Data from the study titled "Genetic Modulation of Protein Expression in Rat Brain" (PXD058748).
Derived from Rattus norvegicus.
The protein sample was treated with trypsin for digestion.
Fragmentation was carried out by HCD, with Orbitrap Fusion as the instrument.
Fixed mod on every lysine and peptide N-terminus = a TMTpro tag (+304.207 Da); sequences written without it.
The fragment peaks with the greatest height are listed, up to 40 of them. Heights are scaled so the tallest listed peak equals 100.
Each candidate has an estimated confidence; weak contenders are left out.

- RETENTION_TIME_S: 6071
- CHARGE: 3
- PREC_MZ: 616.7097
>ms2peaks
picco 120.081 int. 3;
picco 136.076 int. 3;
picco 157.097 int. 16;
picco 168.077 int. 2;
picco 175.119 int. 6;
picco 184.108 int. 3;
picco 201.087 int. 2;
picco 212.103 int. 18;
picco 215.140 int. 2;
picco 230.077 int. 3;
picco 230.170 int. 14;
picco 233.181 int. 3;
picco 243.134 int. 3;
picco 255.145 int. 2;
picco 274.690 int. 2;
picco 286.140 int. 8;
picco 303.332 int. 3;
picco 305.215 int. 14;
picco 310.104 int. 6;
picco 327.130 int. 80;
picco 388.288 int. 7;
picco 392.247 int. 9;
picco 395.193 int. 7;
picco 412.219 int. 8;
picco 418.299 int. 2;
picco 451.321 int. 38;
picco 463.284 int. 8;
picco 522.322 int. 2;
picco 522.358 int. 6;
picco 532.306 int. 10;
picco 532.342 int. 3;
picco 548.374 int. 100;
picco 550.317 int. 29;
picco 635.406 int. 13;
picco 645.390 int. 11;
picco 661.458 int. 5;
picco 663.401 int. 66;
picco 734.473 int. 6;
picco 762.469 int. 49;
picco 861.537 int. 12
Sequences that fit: {"SASLVVPNDIPK": 0.99}
Mods: only the fixed ones | Molecular formula: C71[13C]14H144N16[15N]4O24 | Calculated monoisotopic mass: 1847.1013 Da | Share of listed intensity explained: 81% | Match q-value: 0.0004 | Measured neutral mass: 1847.107 Da
Fragment matches:
y2 548.374
int(PND) 327.130
b4 663.401
b5 762.469
y1 451.321
b3 550.317
int(PN) 212.103
intact tag 305.215
a4 635.406
b6 861.537
b4-H2O 645.390
b3-H2O 532.306
b1 392.247
b2 463.284
a5 734.473
y3 661.458
int(ND) 230.077
int(PN-CO) 184.108
y2++ 274.690
a3 522.322